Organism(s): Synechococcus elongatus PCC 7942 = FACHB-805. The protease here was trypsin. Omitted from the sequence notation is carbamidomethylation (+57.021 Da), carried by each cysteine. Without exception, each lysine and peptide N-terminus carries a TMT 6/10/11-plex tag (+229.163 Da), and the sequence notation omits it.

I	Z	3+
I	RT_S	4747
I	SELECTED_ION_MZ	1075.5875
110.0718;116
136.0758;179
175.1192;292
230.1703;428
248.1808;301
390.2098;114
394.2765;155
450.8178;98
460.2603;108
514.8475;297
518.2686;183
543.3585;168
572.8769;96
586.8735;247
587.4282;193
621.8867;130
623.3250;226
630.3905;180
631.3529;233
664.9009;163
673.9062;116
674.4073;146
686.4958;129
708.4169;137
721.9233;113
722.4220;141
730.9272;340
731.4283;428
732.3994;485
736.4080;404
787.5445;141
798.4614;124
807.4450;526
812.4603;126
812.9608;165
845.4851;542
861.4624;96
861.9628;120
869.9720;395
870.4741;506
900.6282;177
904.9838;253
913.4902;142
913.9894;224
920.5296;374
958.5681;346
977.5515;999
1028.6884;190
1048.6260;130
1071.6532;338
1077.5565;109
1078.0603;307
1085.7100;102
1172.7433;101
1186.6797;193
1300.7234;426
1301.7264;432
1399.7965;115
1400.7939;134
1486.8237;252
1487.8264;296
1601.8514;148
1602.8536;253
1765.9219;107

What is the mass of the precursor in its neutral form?
It comes to 3223.741 Da, via (m/z − 1.00728) × 3.

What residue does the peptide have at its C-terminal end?
R (arginine).

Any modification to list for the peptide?
No.

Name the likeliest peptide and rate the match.
* KVTLQGSSSNYDSVNDLLLTLQQSR | 99%

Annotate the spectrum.
immonium Y: 136.08
y1+: 175.12
cleaved tag: 230.17
y3+: 390.21
b3++: 394.28
b4++: 450.82
b5++: 514.85
y4+: 518.27
b6++: 543.36
b7++: 586.87
b1+: 587.43
b8++: 630.39
y5+: 631.35
b9-H2O++: 664.90
b9++: 673.91
b9++ M+1: 674.41
b2+: 686.50
b10-H2O++: 721.92
b10-H2O++ M+1: 722.42
b10++: 730.93
b10++ M+1: 731.43
y6+: 732.40
b3+: 787.54
b11++: 812.46
b11++ M+1: 812.96
y7+: 845.49
b12-NH3++: 861.46
b12-NH3++ M+1: 861.96
b12++: 869.97
b12++ M+1: 870.47
b4+: 900.63
b13-NH3++: 904.98
b13++: 913.49
b13++ M+1: 913.99
y8+: 958.57
b5+: 1028.69
y9+: 1071.65
b16++: 1077.56
b6+: 1085.71
b7+: 1172.74
y10+: 1186.68
y11+: 1300.72
y11+ M+1: 1301.73
y12+: 1399.80
y12+ M+1: 1400.79
y13+: 1486.82
y13+ M+1: 1487.83
y14+: 1601.85
y14+ M+1: 1602.85

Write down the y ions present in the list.
y1, y3, y4, y5, y6, y7, y8, y9, y10, y11, y12, y13 and y14.

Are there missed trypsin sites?
n = 1; after K1.

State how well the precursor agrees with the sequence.
We calculate m/z 1075.5891, so the error is -1.5 ppm.

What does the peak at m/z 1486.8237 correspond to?
m/z 1486.8237 is labelled y13+, which refers to the last 13 residues (SVNDLLLTLQQSR), charge 1+.